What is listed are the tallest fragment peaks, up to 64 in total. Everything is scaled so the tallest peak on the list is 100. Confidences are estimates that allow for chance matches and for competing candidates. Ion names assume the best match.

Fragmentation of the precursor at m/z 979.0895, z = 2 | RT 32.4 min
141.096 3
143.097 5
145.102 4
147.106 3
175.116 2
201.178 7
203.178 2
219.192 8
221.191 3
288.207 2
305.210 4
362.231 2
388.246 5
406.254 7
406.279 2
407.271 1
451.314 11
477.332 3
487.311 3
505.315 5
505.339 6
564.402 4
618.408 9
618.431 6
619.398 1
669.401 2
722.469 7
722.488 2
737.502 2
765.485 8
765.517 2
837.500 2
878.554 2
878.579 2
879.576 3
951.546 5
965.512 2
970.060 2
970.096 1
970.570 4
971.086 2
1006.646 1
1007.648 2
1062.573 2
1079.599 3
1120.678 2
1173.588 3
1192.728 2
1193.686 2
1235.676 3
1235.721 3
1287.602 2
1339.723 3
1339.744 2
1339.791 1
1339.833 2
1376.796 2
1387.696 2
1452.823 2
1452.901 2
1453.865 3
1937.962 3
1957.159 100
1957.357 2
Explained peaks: 305.210 -> cleaved tag, 406.254 -> b1, 451.314 -> y1, 477.332 -> a2, 487.311 -> b2-H2O, 564.402 -> y2, 618.408 -> b3, 722.469 -> y4, 765.485 -> b4, 837.500 -> y5, 878.554 -> b5, 951.546 -> y6, 970.060 -> precursor-H2O^2, 970.570 -> precursor-NH3^2, 1062.573 -> y7-NH3, 1079.599 -> y7, 1120.678 -> b7, 1235.676 -> b8, 1339.744 -> y9, 1452.823 -> y10, 1957.159 -> precursor
Assignment: [iTRAQ8plex]-TVLFLQNDGTLK[iTRAQ8plex], 99%
PTMs: an iTRAQ 8-plex tag on the N-terminus and an iTRAQ 8-plex tag on K12; Molecular formula: C75[13C]14H149N21[15N]2O25; Calculated monoisotopic mass: 1956.1505 Da; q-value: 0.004; Observed mass: 1956.164 Da

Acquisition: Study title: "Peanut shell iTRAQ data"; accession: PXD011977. organism=Arachis hypogaea. Conditions of this sample: run type: fraction series; material: shell; extract: high-pH reversed-phase peptide fraction; itraq channels: mixed treatment conditions. The digest was prepared with trypsin. Acquired on TripleTOF 5600.